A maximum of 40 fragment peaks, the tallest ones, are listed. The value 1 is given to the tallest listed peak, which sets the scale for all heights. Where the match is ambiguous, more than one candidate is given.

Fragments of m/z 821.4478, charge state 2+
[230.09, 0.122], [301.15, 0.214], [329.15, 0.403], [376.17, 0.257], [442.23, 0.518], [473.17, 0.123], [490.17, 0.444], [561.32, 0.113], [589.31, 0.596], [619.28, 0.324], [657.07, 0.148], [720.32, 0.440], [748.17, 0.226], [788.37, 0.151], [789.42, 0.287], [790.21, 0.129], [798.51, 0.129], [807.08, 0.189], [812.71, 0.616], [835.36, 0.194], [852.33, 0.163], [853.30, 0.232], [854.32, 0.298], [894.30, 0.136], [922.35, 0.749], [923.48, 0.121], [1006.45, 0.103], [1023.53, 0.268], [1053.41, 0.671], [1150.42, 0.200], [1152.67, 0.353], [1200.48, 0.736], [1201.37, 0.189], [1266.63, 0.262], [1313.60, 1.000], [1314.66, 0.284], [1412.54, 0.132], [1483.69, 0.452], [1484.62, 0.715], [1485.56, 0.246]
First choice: (tmt)-VLFMSSEENK(tmt) 0.99
PTMs: a TMT 6/10/11-plex tag on the N-terminus and a TMT 6/10/11-plex tag on K10 | Formula: C67[13C]8H122N14[15N]2O22S | Explained intensity: 74% | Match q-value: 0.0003 | Source protein: Glycoprotein-N-acetylgalactosamine 3-beta-galactosyltransferase 1 (C1GALT1, Q9NS00) | Species: Homo sapiens
Peaks accounted for:
301.15,a1
329.15,b1
376.17,y1
442.23,b2
473.17,y2-NH3
490.17,y2
561.32,a3
589.31,b3
619.28,y3
720.32,b4
748.17,y4
789.42,b5-H2O
812.71,p-H2O++
835.36,y5
894.30,b6
922.35,y6
923.48,y6 M+1
1006.45,b7-NH3
1023.53,b7
1053.41,y7
1152.67,b8
1200.48,y8
1201.37,y8 M+1
1266.63,b9
1313.60,y9
1314.66,y9 M+1

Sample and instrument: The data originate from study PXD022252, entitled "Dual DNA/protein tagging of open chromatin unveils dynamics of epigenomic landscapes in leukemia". The sample under study is from Homo sapiens. Experimental condition: material: nuclear lysate; extract: streptavidin enrichment of biotin-tagged chromatin proteins. Protease: trypsin. The fragmentation method was CID, and the measurements were made on LTQ Orbitrap. Fragments were measured at unit resolution, so match them within 0.5 m/z.